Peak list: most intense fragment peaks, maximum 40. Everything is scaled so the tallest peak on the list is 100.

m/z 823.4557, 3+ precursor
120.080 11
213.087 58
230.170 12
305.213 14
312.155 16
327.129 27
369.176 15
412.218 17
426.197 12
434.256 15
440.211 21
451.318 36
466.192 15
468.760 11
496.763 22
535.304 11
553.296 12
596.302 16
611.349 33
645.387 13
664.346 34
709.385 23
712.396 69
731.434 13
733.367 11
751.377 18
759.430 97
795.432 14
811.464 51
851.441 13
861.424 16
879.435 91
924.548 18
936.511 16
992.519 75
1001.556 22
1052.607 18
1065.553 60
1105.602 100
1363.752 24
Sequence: [TMTpro]-ETESQLLPDVGAIVTC[Carbamidomethyl]K[TMTpro]
Assignment confidence: secure, 99%
Other possibilities: none found
PTMs: a TMTpro tag on the N-terminus, carbamidomethylation on C16 and a TMTpro tag on K17 | Calculated mass: 2467.3489 Da | Mass error: -1.5 ppm | Cleavages seen: 13 of 16 | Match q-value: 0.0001 | Source protein: Exosome complex component CSL4 (EXOSC1, Q9Y3B2) | Residues: 58-74 | Stretches of unproven order: P8-V10, G11-A12
Peak assignments: 213.087: PD internal | 305.213: intact tag | 312.155: PDV internal | 369.176: PDVG internal | 434.256: b1+ | 440.211: PDVGA internal | 451.318: y1+ | 535.304: b2+ | 553.296: PDVGAI internal | 611.349: y2+ | 664.346: b3+ | 712.396: y3+ | 733.367: b4-H2O+ | 751.377: b4+ | 811.464: y4+ | 851.441: a5+ | 861.424: b5-H2O+ | 879.435: b5+ | 924.548: y5+ | 992.519: b6+ | 1052.607: y7+ | 1105.602: b7+ | 1363.752: y10+

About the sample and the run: The sample comes from Homo sapiens. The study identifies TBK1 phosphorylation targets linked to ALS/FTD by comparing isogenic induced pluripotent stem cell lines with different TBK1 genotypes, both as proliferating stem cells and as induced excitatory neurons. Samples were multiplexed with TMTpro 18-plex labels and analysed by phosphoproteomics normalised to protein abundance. Sample conditions: method: TMTpro 18-plex, Orbitrap HCD MS2. Proteolysis was carried out with trypsin. Fragmentation mode: HCD.